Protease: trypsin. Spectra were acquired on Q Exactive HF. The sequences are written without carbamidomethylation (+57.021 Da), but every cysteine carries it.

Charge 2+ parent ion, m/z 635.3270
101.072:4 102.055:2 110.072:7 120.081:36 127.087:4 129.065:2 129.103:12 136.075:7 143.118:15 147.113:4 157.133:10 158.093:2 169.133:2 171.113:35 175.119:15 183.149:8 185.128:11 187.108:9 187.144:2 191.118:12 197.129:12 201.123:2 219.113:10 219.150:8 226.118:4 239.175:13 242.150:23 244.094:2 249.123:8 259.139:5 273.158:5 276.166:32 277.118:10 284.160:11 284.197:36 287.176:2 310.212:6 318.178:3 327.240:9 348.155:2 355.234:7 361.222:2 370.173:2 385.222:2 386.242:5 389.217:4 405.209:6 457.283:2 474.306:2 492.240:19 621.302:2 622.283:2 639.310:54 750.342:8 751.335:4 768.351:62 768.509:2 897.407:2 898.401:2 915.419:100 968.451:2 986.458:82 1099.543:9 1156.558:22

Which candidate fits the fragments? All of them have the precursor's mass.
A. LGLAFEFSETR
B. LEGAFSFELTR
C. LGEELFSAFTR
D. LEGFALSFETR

LGLAFEFSETR (A). Tally of matched b and y ions: 13 for A, 3 for B, 5 for C and 5 for D.

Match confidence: secure
Marked peaks:
immonium E: 102.06
immonium F: 120.08
a2: 143.12
LA-CO internal: 157.13
y1-NH3: 158.09
b2: 171.11
y1: 175.12
LA internal: 185.13
AF-CO internal: 191.12
AF internal: 219.11
GLA internal: 242.15
FE-CO internal: 249.12
y2-NH3: 259.14
y2: 276.17
FE internal: 277.12
b3: 284.20
a4: 327.24
AFE internal: 348.16
b4: 355.23
GLAF internal: 389.22
y3: 405.21
y4: 492.24
y5-H2O: 621.30
y5-NH3: 622.28
y5: 639.31
y6-H2O: 750.34
y6: 768.35
y7-H2O: 897.41
y7-NH3: 898.40
y7: 915.42
y8-H2O: 968.45
y8: 986.46
y9: 1099.54
y10: 1156.56